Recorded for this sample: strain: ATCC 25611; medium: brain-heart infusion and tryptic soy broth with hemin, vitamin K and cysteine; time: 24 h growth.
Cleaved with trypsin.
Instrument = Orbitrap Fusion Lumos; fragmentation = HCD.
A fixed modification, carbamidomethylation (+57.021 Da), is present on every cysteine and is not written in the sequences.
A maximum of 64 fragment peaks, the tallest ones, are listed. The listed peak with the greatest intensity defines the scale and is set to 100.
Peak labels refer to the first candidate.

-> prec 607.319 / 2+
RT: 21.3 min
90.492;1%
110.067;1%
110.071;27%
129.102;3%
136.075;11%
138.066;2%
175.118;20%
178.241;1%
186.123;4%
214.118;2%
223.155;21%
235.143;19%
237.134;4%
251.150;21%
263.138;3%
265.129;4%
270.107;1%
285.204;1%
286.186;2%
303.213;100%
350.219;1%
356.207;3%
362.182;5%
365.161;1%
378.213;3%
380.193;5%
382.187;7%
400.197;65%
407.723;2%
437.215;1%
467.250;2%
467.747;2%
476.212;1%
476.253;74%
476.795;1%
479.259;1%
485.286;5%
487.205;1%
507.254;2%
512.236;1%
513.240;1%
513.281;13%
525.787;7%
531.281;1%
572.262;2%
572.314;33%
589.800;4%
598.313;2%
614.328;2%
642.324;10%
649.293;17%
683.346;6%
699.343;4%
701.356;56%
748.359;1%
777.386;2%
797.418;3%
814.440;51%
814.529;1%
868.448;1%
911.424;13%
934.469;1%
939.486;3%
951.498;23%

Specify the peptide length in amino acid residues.
Its length is 10 residues.

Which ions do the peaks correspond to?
{"H immonium": 110.071, "Y immonium": 136.075, "y1": 175.118, "HI-CO internal": 223.155, "a2": 235.143, "VH internal": 237.134, "HI internal": 251.150, "b2": 263.138, "GPD internal": 270.107, "y2-H2O": 285.204, "y2-NH3": 286.186, "y2": 303.213, "VHI internal": 350.219, "HIE-H2O internal": 362.182, "HIE internal": 380.193, "b3-H2O": 382.187, "b3": 400.197, "y7(2+)": 407.723, "HIEG internal": 437.215, "y8-H2O(2+)": 467.250, "y8(2+)": 476.253, "VHIE internal": 479.259, "a4": 485.286, "b4": 513.281, "y9(2+)": 525.787, "y5": 572.314, "parent-H2O(2+)": 598.313, "a5": 614.328, "b5": 642.324, "y6-H2O": 683.346, "b6": 699.343, "y6": 701.356, "y7-NH3": 797.418, "y7": 814.440, "b8": 911.424, "y8-NH3": 934.469, "y8": 951.498}

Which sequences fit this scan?
#1 YVHIEGPDKR	0.99

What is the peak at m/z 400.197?
The signal at m/z 400.197 corresponds to b3, namely the first 3 residues (YVH), charge 1+.

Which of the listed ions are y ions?
y1, y2, y5, y6, y7, y8 and y9.

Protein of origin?
Nuclease (nucA, A0A140JTF2), residues 127 to 136; it is shared, with other genes numbering 11.